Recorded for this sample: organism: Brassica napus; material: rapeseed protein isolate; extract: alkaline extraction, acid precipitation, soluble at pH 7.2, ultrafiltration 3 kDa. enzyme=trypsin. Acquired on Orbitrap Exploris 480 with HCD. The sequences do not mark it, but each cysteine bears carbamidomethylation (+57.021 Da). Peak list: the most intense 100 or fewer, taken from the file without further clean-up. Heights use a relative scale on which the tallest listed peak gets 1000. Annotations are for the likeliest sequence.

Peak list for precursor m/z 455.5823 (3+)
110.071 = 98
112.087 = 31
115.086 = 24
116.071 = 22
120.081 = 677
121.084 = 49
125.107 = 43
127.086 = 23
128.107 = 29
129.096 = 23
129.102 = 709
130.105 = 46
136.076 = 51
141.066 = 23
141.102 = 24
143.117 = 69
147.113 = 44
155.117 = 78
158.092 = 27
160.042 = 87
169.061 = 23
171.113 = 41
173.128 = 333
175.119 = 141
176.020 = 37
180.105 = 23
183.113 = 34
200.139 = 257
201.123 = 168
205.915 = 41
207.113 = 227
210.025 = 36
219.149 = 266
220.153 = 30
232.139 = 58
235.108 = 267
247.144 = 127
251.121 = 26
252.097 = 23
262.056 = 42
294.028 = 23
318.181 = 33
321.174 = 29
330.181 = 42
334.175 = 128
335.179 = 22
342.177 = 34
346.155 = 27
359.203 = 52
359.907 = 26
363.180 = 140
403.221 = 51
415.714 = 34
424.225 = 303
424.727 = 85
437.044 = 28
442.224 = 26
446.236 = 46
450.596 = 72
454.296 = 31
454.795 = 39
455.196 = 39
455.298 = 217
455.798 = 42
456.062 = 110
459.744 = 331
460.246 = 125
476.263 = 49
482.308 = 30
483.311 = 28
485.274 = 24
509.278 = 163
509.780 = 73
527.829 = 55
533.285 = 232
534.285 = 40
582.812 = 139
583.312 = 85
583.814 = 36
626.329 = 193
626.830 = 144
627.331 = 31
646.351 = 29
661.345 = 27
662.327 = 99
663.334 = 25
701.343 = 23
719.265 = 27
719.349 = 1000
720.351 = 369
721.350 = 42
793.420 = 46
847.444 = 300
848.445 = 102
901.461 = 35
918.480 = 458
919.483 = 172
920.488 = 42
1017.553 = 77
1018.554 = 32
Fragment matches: y1 (175.119) | y2 (232.139) | y3 (363.180) | y4 (476.263) | y5 (533.285) | y6 (662.327) | y7 (719.349) | y8 (847.444) | y8++ (424.225) | y9 (918.480) | y9++ (459.744) | y10 (1017.553) | y10++ (509.278) | y11++ (582.812) | y12++ (626.329) | b2 (201.123) | y1-NH3 (158.092) | y3-NH3 (346.155) | y7-H2O (701.343) | y8-NH3++ (415.714) | y9-NH3 (901.461) | b2-H2O (183.113) | b3-H2O (330.181) | a2 (173.128) | internal VA-CO (143.117) | internal VA (171.113) | internal AK (200.139) | internal SF-CO (207.113) | internal FV-CO (219.149) | internal SF (235.108) | internal FV (247.144) | internal FVA (318.181) | internal SFV (334.175) | Imm-R-NH3 (112.087) | Imm-F (120.081) | Imm-F iso1 (121.084) | internal FV-CO iso1 (220.153) | internal SFV iso1 (335.179) | y8++ iso1 (424.727) | y9++ iso1 (460.246) | y10++ iso1 (509.780) | y5 iso1 (534.285) | y11++ iso1 (583.312) | y11++ iso2 (583.814) | y12++ iso1 (626.830) | y12++ iso2 (627.331) | y6 iso1 (663.334) | y7 iso1 (720.351) | y7 iso2 (721.350) | y8 iso1 (848.445) | y9 iso1 (919.483) | y9 iso2 (920.488) | y10 iso1 (1018.554)
Best match: LSFVAKGEGLMGR, 99%
Monoisotopic mass: 1363.7282 Da; Mass error: -2.3 ppm; Matched intensity: 75%; Cleavages seen: 12 of 12; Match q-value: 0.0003; Observed mass: 1363.725 Da; Residues the ladder does not order: none